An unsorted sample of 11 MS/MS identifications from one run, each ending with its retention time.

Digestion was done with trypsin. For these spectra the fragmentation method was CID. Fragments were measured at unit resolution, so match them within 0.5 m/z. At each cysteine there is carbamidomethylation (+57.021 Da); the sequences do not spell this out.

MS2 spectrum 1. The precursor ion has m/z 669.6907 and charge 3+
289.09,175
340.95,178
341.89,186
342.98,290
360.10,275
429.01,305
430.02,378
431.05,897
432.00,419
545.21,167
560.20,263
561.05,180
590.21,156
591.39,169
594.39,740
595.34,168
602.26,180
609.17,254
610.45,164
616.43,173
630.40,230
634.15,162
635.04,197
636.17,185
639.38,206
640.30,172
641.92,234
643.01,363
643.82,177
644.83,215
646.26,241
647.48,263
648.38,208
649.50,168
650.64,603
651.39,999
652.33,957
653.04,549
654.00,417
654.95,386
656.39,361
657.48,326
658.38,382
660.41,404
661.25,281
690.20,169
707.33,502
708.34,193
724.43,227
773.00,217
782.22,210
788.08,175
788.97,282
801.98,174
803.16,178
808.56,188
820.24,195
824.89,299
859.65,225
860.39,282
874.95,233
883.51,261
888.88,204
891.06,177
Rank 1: LQYTSAPDVLVLFEAANR
How sure: 99%
Annotation: 431.05 is y4, 594.39 is b11²⁺, 650.64 is b12²⁺, 707.33 is y6, 788.97 is b14²⁺, 360.10 is y3, 560.20 is y5, 883.51 is y16²⁺, 646.26 is b6-H2O, 724.43 is b13²⁺, 820.24 is y7, 708.34 is y6 iso1, 289.09 is y2, 801.98 is y15²⁺
Recorded at 82.5 min

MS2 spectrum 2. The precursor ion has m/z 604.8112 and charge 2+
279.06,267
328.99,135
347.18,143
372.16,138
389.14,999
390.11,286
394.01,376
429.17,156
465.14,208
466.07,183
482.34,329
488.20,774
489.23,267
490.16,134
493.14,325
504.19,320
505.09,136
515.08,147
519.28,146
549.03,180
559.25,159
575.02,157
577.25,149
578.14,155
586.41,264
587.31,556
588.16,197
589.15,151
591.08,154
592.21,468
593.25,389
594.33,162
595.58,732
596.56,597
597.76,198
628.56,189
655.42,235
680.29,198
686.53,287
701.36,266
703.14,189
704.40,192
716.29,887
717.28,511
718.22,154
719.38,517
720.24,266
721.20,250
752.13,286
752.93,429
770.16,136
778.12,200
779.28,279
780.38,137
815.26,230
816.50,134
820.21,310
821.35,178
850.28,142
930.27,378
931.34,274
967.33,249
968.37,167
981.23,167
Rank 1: YDDVDLVTIR
How sure: 98%
Annotation: 389.14 is y3, 716.29 is y6, 488.20 is y4, 595.58 is precursor-H2O²⁺, 717.28 is y6 iso1, 930.27 is y8, 394.01 is b3, 493.14 is b4, 820.21 is b7, 390.11 is y3 iso1, 931.34 is y8 iso1, 489.23 is y4 iso1, 279.06 is b2, 815.26 is y7, 465.14 is a4, 703.14 is b6-H2O, 821.35 is b7 iso1, 372.16 is y3-NH3
Recorded at 50.7 min

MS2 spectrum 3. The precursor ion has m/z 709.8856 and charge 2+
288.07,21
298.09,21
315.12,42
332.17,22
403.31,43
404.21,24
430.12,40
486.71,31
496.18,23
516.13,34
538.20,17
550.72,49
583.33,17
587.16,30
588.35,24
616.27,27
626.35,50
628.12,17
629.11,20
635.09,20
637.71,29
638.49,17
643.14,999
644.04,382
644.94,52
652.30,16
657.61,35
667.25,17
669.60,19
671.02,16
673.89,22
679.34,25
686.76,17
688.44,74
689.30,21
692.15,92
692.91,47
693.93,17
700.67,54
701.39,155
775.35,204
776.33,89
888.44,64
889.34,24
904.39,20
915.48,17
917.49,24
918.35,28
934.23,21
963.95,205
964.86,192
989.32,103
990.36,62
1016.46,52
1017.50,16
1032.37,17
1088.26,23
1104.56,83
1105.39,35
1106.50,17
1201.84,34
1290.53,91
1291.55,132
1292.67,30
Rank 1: KWDTISTAIANAK
How sure: 99%
Annotation: 775.35 is y8, 989.32 is y10, 1290.53 is y12, 776.33 is y8 iso1, 1104.56 is y11, 688.44 is y7, 888.44 is y9, 990.36 is y10 iso1, 1016.46 is b9, 626.35 is b5-H2O, 403.31 is y4, 430.12 is b3, 1105.39 is y11 iso1, 516.13 is y5, 587.16 is y6, 616.27 is a5, 889.34 is y9 iso1, 332.17 is y3, 689.30 is y7 iso1, 298.09 is b2-NH3, 1017.50 is b9 iso1
Recorded at 43.0 min

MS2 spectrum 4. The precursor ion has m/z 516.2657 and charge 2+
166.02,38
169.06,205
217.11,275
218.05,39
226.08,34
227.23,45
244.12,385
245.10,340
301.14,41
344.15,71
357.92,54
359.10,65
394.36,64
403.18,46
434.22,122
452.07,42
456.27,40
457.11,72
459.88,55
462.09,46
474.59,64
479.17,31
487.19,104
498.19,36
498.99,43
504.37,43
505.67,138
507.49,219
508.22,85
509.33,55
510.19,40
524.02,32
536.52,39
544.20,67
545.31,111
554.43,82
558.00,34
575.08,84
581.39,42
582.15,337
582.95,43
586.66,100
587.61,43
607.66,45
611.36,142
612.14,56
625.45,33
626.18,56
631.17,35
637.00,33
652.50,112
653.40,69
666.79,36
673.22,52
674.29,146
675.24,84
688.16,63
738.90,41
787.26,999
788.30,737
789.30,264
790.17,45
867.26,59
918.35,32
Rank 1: IMLEWDPK
How sure: 99%
Annotation: 787.26 is y6, 244.12 is y2, 217.11 is a2, 507.49 is precursor-H2O²⁺, 674.29 is y5, 545.31 is y4, 487.19 is b4, 508.22 is precursor-NH3²⁺, 675.24 is y5 iso1, 359.10 is y3, 673.22 is b5, 226.08 is y2-H2O, 918.35 is y7
Recorded at 52.9 min

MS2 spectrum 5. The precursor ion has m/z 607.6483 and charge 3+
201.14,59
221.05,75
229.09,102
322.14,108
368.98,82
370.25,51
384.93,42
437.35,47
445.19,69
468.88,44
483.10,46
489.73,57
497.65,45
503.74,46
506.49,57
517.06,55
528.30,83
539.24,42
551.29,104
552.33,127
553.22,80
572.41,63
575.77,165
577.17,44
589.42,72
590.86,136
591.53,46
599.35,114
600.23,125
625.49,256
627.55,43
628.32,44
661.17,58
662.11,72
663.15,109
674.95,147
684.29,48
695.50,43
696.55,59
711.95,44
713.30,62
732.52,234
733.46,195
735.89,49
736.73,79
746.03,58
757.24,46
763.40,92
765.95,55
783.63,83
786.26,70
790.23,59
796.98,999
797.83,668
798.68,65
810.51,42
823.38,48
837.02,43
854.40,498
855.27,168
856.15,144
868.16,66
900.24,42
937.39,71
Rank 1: LDEDVVIANLDADKYK
How sure: 99%
Annotation: 796.98 is y14²⁺, 854.40 is y15²⁺, 625.49 is y11²⁺, 732.52 is y13²⁺, 575.77 is y10²⁺, 674.95 is y12²⁺, 599.35 is b11²⁺, 229.09 is b2, 201.14 is a2
Recorded at 55.0 min

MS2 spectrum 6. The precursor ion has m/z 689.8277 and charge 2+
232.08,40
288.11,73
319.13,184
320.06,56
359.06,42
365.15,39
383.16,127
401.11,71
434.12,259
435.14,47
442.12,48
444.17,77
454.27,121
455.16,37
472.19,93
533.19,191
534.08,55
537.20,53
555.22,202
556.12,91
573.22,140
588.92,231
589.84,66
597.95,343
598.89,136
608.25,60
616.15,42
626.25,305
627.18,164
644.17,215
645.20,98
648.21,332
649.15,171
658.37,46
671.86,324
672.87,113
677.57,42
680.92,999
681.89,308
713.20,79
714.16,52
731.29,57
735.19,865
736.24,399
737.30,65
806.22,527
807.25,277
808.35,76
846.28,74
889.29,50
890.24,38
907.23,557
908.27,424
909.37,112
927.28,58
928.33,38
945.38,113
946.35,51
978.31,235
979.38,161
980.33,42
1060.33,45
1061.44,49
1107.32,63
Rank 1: LASEATASDVDSGR
How sure: 99%
Annotation: 680.92 is precursor-H2O²⁺, 735.19 is y7, 907.23 is y9, 806.22 is y8, 736.24 is y7 iso1, 597.95 is y12²⁺, 648.21 is y6, 626.25 is b7-H2O, 807.25 is y8 iso1, 434.12 is y4, 978.31 is y10, 644.17 is b7, 555.22 is b6-H2O, 533.19 is y5, 319.13 is y3, 649.15 is y6 iso1, 627.18 is b7-H2O iso1, 979.38 is y10 iso1, 573.22 is b6, 383.16 is b4-H2O, 454.27 is y9²⁺ or b5-H2O, 945.38 is b10, 645.20 is b7 iso1, 472.19 is b5, 556.12 is b6-H2O iso1, 713.20 is b8-H2O, 444.17 is a5, 846.28 is b9, 401.11 is b4, 1107.32 is y11, 927.28 is b10-H2O, 731.29 is b8, 534.08 is y5 iso1, 946.35 is b10 iso1, 889.29 is y9-H2O, 435.14 is y4 iso1, 1060.33 is b11, 232.08 is y2
Recorded at 24.2 min

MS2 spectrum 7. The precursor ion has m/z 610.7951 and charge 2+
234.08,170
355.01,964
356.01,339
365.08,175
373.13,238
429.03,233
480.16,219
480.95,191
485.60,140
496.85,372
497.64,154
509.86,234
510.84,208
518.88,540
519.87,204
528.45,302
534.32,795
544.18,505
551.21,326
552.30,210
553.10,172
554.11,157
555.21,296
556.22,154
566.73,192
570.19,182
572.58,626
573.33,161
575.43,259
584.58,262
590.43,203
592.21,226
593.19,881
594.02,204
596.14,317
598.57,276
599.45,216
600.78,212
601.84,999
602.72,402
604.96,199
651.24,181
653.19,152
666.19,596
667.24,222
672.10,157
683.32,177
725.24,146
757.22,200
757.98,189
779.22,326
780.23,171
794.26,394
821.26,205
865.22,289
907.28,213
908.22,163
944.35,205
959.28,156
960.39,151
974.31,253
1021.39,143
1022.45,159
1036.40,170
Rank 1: ALEQLDDAMSK
How sure: 98%
Annotation: 601.84 is precursor-H2O²⁺, 666.19 is y6, 518.88 is y9²⁺, 551.21 is y5, 779.22 is y7, 555.21 is b5, 575.43 is y10²⁺, 667.24 is y6 iso1, 907.28 is y8, 365.08 is y3, 780.23 is y7 iso1, 1036.40 is y9, 234.08 is y2, 653.19 is b6-NH3
Recorded at 39.2 min

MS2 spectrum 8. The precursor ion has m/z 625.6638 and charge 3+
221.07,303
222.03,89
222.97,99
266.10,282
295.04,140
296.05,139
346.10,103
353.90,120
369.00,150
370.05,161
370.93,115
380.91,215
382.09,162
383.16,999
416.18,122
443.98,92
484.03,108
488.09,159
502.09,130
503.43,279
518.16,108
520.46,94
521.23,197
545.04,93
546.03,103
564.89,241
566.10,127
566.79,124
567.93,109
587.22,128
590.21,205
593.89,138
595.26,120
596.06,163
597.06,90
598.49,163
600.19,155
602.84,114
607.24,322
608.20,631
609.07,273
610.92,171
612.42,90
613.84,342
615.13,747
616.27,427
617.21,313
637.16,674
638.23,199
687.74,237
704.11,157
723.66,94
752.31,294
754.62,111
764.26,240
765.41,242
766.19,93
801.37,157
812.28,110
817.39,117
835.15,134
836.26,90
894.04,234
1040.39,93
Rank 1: ELEELEALLADFGVAQK
How sure: 99%
Annotation: 383.16 is y7²⁺, 613.84 is b11²⁺, 752.31 is y14²⁺, 765.41 is b14²⁺, 764.26 is y7, 687.74 is y13²⁺ or b12²⁺, 566.79 is y11²⁺, 346.10 is y3
Recorded at 98.4 min

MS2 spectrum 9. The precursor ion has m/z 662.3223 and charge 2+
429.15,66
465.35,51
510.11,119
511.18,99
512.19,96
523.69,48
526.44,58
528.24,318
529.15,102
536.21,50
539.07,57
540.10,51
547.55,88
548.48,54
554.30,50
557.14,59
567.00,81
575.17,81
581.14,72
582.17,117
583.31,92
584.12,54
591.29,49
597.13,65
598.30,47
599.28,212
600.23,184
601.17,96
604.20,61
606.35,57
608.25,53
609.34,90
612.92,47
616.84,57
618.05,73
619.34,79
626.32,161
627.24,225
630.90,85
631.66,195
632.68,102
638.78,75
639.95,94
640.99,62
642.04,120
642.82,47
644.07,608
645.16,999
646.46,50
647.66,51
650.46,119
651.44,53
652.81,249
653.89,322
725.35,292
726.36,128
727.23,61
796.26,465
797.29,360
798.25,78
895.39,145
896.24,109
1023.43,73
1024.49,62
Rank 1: SAAAQVAPYCASK
How sure: 99%
Annotation: 796.26 is y7, 528.24 is b6, 725.35 is y6, 599.28 is b7, 895.39 is y8, 726.36 is y6 iso1, 582.17 is b7-NH3, 529.15 is b6 iso1, 1023.43 is y9, 429.15 is b5
Recorded at 25.2 min

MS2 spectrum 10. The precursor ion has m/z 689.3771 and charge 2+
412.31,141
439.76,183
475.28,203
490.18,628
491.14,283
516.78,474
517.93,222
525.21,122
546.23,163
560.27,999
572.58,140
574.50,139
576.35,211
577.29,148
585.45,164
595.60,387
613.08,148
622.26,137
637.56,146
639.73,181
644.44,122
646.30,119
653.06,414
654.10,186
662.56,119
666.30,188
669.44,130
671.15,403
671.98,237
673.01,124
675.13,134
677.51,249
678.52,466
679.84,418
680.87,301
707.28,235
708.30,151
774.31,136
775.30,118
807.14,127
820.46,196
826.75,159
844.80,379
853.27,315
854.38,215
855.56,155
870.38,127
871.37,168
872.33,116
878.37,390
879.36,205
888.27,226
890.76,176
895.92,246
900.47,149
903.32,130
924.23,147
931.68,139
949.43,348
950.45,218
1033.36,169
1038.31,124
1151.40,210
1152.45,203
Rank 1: LILNASLYPDMK
How sure: 99%
Annotation: 490.18 is y4, 653.06 is y5, 853.27 is y7, 491.14 is y4 iso1, 707.28 is b7-H2O, 888.27 is b8, 854.38 is y7 iso1, 576.35 is y10²⁺, 1151.40 is y10, 654.10 is y5 iso1, 871.37 is b8-NH3, 924.23 is y8, 870.38 is b8-H2O, 1038.31 is y9, 525.21 is b5, 872.33 is b8-NH3 iso1
Recorded at 60.1 min

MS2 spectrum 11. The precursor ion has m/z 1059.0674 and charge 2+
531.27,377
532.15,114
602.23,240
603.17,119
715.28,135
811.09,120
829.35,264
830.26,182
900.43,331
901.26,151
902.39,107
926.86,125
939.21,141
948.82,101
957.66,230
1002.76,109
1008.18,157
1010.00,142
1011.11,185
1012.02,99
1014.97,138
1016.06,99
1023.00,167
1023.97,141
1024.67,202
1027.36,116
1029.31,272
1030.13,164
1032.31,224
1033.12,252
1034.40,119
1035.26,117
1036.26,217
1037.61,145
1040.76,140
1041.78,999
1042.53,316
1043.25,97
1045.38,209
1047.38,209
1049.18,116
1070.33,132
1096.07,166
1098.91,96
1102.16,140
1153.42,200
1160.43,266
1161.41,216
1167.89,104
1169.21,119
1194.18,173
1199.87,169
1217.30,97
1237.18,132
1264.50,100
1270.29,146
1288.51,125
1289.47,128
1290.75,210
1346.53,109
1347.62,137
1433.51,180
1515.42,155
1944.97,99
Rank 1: EQLLEASGELFANIASGVLR
How sure: 99%
Annotation: 531.27 is y5, 900.43 is y9, 1160.43 is y11, 829.35 is y8, 602.23 is y6, 1161.41 is y11 iso1, 1047.38 is y10, 830.26 is y8 iso1, 1433.51 is y14, 901.26 is y9 iso1, 939.21 is b9-H2O, 715.28 is y7, 1070.33 is b10, 1289.47 is y12, 1288.51 is b12, 603.17 is y6 iso1, 532.15 is y5 iso1, 1346.53 is y13, 1217.30 is b11
Recorded at 95.5 min